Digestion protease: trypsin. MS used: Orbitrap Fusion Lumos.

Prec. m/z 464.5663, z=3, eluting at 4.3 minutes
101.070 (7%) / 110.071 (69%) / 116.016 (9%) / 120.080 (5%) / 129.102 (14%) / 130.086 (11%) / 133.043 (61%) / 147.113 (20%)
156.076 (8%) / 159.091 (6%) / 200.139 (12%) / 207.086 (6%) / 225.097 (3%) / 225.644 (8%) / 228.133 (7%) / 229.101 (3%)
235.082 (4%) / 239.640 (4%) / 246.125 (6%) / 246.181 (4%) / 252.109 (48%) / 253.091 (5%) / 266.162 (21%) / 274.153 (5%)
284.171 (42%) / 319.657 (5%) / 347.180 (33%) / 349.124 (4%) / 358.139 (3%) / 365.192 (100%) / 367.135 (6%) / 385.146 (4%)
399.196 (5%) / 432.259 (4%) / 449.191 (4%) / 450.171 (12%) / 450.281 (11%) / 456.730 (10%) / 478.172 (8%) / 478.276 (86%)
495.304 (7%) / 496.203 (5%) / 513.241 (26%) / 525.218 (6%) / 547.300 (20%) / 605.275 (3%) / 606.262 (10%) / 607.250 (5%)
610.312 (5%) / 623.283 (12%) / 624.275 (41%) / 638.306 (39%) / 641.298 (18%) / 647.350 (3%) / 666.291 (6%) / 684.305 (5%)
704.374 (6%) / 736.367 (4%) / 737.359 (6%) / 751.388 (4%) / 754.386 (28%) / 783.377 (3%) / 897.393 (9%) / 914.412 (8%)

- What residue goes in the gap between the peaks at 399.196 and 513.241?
  It works out to 114.045, which fits asparagine (N) (residue mass 114.043).

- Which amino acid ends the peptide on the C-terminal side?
  K, lysine.

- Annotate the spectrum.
  147.113 = y1+, 284.171 = y2+, 399.196 = y3+, 513.241 = y4+, 641.298 = y5+, 754.386 = y6+, 914.412 = y7+, 252.109 = b2+, 365.192 = b3+, 478.276 = b4+, 239.640 = b4++, 638.306 = b5+, 319.657 = b5++, 751.388 = b6+, 623.283 = b10++, 129.102 = y1-H2O+, 130.086 = y1-NH3+, 266.162 = y2-H2O+, 624.275 = y5-NH3+, 736.367 = y6-H2O+, 737.359 = y6-NH3+, 897.393 = y7-NH3+, 449.191 = y7-NH3++, 235.082 = b2-NH3+, 347.180 = b3-H2O+, 450.281 = a4+, 610.312 = a5+, 200.139 = NI-CO internal, 225.097 = DH-CO internal, 228.133 = NI internal, 253.091 = DH internal, 367.135 = NDH internal, 101.070 = imm(Q), 110.071 = imm(H), 133.043 = imm(C(cam))

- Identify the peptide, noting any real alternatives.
  1. HNIIC[Carbamidomethyl]LQNDHK (99%)

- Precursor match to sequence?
  A theoretical m/z of 464.5665 puts the error at -0.4 ppm.